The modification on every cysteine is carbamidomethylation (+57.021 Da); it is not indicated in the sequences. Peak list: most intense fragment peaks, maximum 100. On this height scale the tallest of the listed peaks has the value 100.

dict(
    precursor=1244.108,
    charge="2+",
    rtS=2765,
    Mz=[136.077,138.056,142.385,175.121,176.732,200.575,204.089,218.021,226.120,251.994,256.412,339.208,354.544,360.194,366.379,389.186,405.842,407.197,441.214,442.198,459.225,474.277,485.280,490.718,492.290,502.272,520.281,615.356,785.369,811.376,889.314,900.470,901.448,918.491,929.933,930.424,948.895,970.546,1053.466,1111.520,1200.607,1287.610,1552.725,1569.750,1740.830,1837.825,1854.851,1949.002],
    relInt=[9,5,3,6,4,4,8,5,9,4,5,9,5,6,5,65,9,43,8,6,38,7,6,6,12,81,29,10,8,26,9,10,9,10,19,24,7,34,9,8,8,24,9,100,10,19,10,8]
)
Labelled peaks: 459.23 y(4), 811.38 y(7), 1287.61 y(11), 1569.75 y(14), 785.37 y(14)++, 1740.83 y(16), 1854.85 y(17), 407.20 b(4), 520.28 b(5), 918.49 b(9), 1200.61 b(12), 441.21 y(4)-H2O, 442.20 y(4)-NH3, 1552.73 y(14)-NH3, 1837.83 y(17)-NH3, 389.19 b(4)-H2O, 502.27 b(5)-H2O, 615.36 b(6)-H2O, 900.47 b(9)-H2O, 901.45 b(9)-NH3, 226.12 int PQ, 136.08 imm(Y)
Match: AAYTIINGNPGQSFEIHTNPQTN
Reliability: very likely, 90%
Modified residues: none; Chemical formula: C108H163N31O37; Intensity explained: 70%; Protein match: Cadherin-13 (CDH13, P55290); Protein positions: 398-420

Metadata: Sample from Homo sapiens. Fragmentation: HCD.